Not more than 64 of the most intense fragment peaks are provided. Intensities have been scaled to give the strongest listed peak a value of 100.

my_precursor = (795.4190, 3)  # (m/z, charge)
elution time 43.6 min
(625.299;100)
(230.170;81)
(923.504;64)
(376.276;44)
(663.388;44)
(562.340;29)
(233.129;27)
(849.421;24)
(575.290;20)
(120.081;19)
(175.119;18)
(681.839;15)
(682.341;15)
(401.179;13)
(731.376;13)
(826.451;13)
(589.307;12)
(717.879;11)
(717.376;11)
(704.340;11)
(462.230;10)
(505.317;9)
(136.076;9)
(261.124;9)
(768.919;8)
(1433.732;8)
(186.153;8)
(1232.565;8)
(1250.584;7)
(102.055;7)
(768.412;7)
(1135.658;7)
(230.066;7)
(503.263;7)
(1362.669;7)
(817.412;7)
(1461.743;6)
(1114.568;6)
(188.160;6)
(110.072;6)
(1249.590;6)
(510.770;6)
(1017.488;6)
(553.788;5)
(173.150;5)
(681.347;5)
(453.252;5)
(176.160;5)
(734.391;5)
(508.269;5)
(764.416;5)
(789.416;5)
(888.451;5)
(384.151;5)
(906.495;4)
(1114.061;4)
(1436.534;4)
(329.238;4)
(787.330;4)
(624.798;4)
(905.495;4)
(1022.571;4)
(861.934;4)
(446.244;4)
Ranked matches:
#1 (+229.16)-EFK(+100.02)DREDLVPYTGEK(+229.16), probability 0.90
Elemental formula: C101[13C]8H168N22[15N]2O35
Matched intensity: 75%
Bond coverage: 11 of 14
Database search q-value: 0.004
Source protein: Tropomodulin-1 (Tmod1, P49813)
Protein positions: 77-91
Measured neutral mass: 2383.235 Da
Order taken from the database: E1-K3, E6-D7
Ions assigned: 625.299 b7(2+), 230.170 cleaved tag, 923.504 y6, 376.276 y1, 663.388 y4, 562.340 y3, 233.129 int PY-CO, 849.421 b4, 120.081 F immonium, 681.839 b8(2+), 682.341 b8(2+) M+1, 401.179 int DRE, 731.376 b9(2+), 826.451 y5, 505.317 y2, 136.076 Y immonium, 261.124 int PY, 768.919 y11(2+) M+1, 1232.565 b7-NH3, 1250.584 b7 M+1, 102.055 E immonium, 768.412 y11(2+), 1135.658 y8, 503.263 b5(2+), 1362.669 b8, 817.412 y12-NH3(2+), 1461.743 b9, 1249.590 b7, 453.252 y6-H2O(2+), 734.391 b3, 789.416 precursor-H2O(3+), 906.495 y6-H2O M+1, 905.495 y6-H2O, 1022.571 y7

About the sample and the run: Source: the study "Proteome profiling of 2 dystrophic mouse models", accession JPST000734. Material from Mus musculus was analysed. Sample details: strain: C57BL/6 background; material: tibialis anterior muscle; health: mixed: healthy and Duchenne muscular dystrophy models; multiplexed genotypes: wild type, mdx, mdx52 (3 mice each); fraction: IEF fraction 21. Protein cleavage by trypsin. Instrument = Q Exactive; fragmentation = HCD.